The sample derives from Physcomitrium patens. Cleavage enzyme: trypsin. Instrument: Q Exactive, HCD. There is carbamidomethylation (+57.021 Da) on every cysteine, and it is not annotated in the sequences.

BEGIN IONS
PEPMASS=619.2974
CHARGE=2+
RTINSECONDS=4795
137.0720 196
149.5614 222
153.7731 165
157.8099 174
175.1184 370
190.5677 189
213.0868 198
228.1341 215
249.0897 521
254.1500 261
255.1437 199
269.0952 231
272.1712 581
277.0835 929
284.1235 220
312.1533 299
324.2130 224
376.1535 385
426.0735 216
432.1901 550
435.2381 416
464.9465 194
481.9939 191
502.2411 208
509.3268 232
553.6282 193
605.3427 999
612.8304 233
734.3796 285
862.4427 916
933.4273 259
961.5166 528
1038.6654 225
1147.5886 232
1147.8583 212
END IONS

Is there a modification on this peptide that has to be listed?
Yes, it has oxidation on M1.

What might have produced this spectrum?
M[+15.9949]EVQEGIYPR
Match confidence: 0.99

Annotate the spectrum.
[(175.1184, "y1"), (213.0868, "b2-CH4SO"), (228.1341, "internal-VQ"), (249.0897, "a2"), (255.1437, "y2-NH3"), (272.1712, "y2"), (277.0835, "b2"), (312.1533, "b3-CH4SO"), (376.1535, "b3"), (435.2381, "y3"), (605.3427, "y5"), (734.3796, "y6"), (862.4427, "y7"), (961.5166, "y8")]